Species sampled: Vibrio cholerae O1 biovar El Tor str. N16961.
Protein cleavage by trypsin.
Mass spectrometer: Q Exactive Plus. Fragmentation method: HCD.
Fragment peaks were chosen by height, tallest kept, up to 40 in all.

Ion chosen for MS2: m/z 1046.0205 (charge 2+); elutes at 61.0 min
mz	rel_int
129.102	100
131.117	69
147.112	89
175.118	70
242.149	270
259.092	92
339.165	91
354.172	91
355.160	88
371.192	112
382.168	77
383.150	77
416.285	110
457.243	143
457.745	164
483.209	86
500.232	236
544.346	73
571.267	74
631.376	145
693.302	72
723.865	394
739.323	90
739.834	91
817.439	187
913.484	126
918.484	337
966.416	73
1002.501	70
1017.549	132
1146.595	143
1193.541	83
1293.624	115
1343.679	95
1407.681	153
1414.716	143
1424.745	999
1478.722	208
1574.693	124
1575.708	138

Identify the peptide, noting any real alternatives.
LQEEIANM(ox)EVTGESGAGLVK
Estimated probability: 0.99

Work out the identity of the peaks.
129.102	y1-H2O
147.112	y1
242.149	b2
259.092	internal EE
371.192	b3
416.285	y4
483.209	b4-NH3
500.232	b4
544.346	y6
631.376	y7
817.439	y9
918.484	y10
1017.549	y11
1146.595	y12
1293.624	y13
1343.679	y14-CH4SO
1407.681	y14
1414.716	y15-CH4SO
1478.722	y15

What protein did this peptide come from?
Nucleoid-associated protein VC_1055 (VC_1055, Q9KT50), residues 24 to 43.